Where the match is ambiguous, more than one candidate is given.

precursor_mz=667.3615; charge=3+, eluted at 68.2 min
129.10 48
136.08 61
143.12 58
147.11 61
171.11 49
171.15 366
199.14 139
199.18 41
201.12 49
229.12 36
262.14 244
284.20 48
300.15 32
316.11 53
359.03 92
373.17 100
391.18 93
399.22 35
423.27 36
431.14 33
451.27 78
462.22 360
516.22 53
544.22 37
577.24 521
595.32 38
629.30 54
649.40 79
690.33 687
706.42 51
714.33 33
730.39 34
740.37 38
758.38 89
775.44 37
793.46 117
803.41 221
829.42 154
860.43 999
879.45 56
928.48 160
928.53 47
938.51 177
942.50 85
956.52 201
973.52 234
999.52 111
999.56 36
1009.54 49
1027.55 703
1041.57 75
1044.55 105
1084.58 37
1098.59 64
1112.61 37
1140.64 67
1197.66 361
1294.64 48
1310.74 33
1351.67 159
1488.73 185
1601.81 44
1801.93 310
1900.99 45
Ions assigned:
860.43 → y8+
1027.55 → b10+
690.33 → y6+
577.24 → y5+
171.15 → a2+
1197.66 → b12+
462.22 → y4+
1801.93 → y17+
262.14 → y2+
973.52 → y9+
803.41 → y7+
956.52 → b9+
1488.73 → y14+
938.51 → b9-H2O+
1351.67 → y13+
199.14 → b2+
793.46 → b8+
1044.55 → y10+
373.17 → y3-H2O+
391.18 → y3+
649.40 → b6+
451.27 → int(SLLH)
1140.64 → b11+
136.08 → imm(Y)
147.11 → y1+
143.12 → int(LG-CO)
316.11 → int(DAE)
706.42 → b7+
201.12 → int(SL)
1009.54 → b10-H2O+
171.11 → int(LG)
1294.64 → y12+
284.20 → int(LGL)
129.10 → y1-H2O+
928.53 → a9+
1900.99 → y18+
1601.81 → y15+
775.44 → b8-H2O+
229.12 → int(LD)
999.56 → a10+
399.22 → int(GLLD)
431.14 → int(DAED)
1310.74 → b13+
300.15 → int(LDA)
ID: VVSLLHGSYALGLLDAEDK
Estimated probability: 0.99
Other possibilities: none in contention
Chemical formula: C90H146N22O29
Calculated mass: 1999.0626 Da
Cleavages seen: 17 of 18
Organism: Staphylococcus aureus
Order not fixed by the main ion series: S3-L4

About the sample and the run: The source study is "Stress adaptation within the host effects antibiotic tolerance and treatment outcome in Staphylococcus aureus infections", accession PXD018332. Source species: Staphylococcus aureus. Insoluble protein fraction digested with trypsin by microwave-assisted digestion (60°C, 30 min), dried, dissolved in 0.1% formic acid; nanoAcquity UPLC coupled to Q Exactive, HCD fragmentation. Conditions of this sample: extract: insoluble protein fraction, trypsin digest. Protease for the digest: trypsin. Instrument for these spectra: Q Exactive.